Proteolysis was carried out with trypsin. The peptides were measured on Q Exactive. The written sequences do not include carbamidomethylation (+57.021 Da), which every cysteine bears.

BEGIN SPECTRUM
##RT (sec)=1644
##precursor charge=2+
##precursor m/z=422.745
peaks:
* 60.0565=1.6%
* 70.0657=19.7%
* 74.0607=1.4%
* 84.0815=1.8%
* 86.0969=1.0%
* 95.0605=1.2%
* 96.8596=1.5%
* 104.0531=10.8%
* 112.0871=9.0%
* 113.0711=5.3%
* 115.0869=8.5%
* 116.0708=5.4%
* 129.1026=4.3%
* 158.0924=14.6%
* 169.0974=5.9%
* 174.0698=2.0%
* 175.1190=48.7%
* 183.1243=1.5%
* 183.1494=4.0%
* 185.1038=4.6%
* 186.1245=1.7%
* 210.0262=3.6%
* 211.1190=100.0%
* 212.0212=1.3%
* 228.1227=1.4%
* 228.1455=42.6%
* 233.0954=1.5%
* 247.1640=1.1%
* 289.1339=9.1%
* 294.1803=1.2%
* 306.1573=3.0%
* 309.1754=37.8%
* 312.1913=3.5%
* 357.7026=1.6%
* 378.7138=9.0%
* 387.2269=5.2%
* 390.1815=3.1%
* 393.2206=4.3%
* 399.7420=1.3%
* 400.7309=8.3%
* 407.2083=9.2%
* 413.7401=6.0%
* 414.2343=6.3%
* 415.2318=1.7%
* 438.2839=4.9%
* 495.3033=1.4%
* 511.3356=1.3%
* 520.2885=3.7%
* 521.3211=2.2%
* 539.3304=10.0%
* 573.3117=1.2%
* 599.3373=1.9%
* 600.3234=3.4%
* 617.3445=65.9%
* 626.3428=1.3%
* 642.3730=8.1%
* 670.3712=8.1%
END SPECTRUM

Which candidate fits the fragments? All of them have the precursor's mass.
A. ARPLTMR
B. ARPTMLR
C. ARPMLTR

A, i.e. ARPLTMR.

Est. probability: 0.99
What each peak is: imm(P) = 70.0657, imm(T) = 74.0607, imm(L/I) = 86.0969, imm(M) = 104.0531, imm(R-NH3) = 112.0871, y(1)-NH3 = 158.0924, y(1) = 175.1190, b(2)-NH3 = 211.1190, b(2) = 228.1455, internal-TM = 233.0954, y(2)-NH3 = 289.1339, internal-PLT-H2O = 294.1803, y(2) = 306.1573, y(5)++ = 309.1754, internal-PLT = 312.1913, y(6)-NH3++ = 378.7138, y(6)++ = 387.2269, y(3)-NH3 = 390.1815, y(3) = 407.2083, p-H2O++ = 413.7401, p-NH3++ = 414.2343, b(4) = 438.2839, a(5) = 511.3356, y(4) = 520.2885, b(5)-H2O = 521.3211, b(5) = 539.3304, y(5)-H2O = 599.3373, y(5)-NH3 = 600.3234, y(5) = 617.3445, a(6) = 642.3730, b(6) = 670.3712